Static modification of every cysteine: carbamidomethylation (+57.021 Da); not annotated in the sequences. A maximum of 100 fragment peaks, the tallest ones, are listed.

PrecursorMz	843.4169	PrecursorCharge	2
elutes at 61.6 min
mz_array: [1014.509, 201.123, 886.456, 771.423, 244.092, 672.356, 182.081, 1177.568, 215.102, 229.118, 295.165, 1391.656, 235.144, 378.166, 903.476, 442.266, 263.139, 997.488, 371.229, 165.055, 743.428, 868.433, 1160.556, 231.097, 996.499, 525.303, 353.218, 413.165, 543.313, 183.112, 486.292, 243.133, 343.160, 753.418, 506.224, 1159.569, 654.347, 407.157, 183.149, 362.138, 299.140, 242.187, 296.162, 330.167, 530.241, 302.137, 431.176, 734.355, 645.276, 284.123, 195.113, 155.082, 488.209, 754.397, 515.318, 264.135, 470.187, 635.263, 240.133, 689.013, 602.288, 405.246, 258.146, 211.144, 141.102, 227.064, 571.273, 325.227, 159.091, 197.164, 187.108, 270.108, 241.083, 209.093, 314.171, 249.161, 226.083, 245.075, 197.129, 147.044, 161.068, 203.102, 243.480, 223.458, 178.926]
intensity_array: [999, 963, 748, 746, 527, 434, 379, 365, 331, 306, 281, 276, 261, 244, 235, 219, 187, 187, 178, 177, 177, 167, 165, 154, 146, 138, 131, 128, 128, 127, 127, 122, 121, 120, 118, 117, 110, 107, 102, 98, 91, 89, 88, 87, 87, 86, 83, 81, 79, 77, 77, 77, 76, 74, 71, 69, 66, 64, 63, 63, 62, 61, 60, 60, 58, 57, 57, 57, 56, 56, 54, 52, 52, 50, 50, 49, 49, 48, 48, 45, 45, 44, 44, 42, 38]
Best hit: KLEATEVDQYVDLY - very high, 99%
Theoretical neutral mass: 1684.8196 Da
Precursor error: -0.2 ppm
Intensity explained: 78%
Cleavage: one end was not made by the enzyme
Residues the ladder does not order: K1-L2, V11-D12
Marked peaks:
1014.509  b9
201.123  internal EV-28
886.456  b8
771.423  b7
244.092  internal DQ
672.356  b6
182.081  y1
1177.568  b10
215.102  internal VD
229.118  internal EV
295.165  y2
1391.656  b12
235.144  internal YV-28
378.166  internal YVD
442.266  b4
263.139  internal YV
997.488  b9-17
371.229  b3
743.428  a7
868.433  b8-18
1160.556  b10-17
231.097  internal TE
996.499  b9-18
525.303  b5-18
353.218  b3-18
543.313  b5
243.133  internal LE
343.160  internal VDQ
753.418  b7-18
506.224  internal VDQY
1159.569  b10-18
654.347  b6-18
407.157  internal DQY
242.187  b2
296.162  internal LEA-18
330.167  internal TEV
302.137  internal EAT
431.176  internal EATE
284.123  internal EAT-18
754.397  b7-17
515.318  a5
187.108  internal VD-28
314.171  internal LEA
203.102  internal TE-28

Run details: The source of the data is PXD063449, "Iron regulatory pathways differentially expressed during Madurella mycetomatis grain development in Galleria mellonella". Taxon: Madurella mycetomatis. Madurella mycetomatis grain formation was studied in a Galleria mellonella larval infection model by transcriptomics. Experimental condition: strain: MM55; material: mycelia; treatment: iron limitation; time: 7 days; medium: iron-deplete yeast nitrogen base with glucose and glutamine, pH 6.5; extract: SDS lysate, FASP tryptic digest. Protein digestion was performed with trypsin. Note that the data were acquired on Q Exactive with HCD fragmentation.